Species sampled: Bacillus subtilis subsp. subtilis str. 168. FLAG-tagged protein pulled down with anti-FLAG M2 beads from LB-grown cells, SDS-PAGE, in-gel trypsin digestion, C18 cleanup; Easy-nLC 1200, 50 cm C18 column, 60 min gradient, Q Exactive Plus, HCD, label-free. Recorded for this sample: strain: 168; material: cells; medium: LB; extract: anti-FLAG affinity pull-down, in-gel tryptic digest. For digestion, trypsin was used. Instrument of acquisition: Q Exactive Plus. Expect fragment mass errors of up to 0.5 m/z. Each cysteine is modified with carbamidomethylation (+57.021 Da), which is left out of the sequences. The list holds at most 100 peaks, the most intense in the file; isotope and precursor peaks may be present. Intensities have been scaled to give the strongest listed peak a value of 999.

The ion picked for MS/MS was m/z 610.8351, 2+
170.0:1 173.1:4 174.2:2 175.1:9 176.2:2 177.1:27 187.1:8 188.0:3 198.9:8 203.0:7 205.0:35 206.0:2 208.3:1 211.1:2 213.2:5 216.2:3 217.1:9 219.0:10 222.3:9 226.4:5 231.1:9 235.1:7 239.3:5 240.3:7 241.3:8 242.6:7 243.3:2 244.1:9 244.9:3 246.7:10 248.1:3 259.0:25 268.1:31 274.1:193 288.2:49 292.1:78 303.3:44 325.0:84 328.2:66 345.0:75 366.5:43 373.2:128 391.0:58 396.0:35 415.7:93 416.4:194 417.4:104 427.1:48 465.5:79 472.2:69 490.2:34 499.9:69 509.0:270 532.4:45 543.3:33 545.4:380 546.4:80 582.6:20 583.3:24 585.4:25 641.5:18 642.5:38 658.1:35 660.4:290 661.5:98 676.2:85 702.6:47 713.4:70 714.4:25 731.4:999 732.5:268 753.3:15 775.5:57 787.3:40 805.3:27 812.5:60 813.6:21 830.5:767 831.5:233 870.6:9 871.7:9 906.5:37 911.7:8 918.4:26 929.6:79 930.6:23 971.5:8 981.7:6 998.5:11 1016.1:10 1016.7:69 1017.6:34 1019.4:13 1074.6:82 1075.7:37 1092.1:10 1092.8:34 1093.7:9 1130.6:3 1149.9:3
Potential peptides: {"GFSVVADEIRK": "confident"}
Backbone bonds with an ion: 9 of 10; Neutral mass: 1219.656 Da; Order not shown by the fragments: G1-F2
Matched peaks: a2 = 177.1 | b2 = 205.0 | b3-H2O = 274.1 | b3 = 292.1 | y2 = 303.3 | b4-H2O = 373.2 | y7^2 = 415.7 | y3 = 416.4 | y8^2 = 465.5 | b5-H2O = 472.2 | b5 = 490.2 | y9^2 = 509.0 | b6-H2O = 543.3 | y4 = 545.4 | y4 13C = 546.4 | y5 = 660.4 | y5 13C = 661.5 | b7 = 676.2 | y6-H2O = 713.4 | y6 = 731.4 | y6 13C = 732.5 | b8-H2O = 787.3 | b8 = 805.3 | y7-H2O = 812.5 | y7 = 830.5 | y7 13C = 831.5 | b9 = 918.4 | y8 = 929.6 | y8 13C = 930.6 | y9 = 1016.7 | y9 13C = 1017.6 | b10 = 1074.6 | b10 13C = 1075.7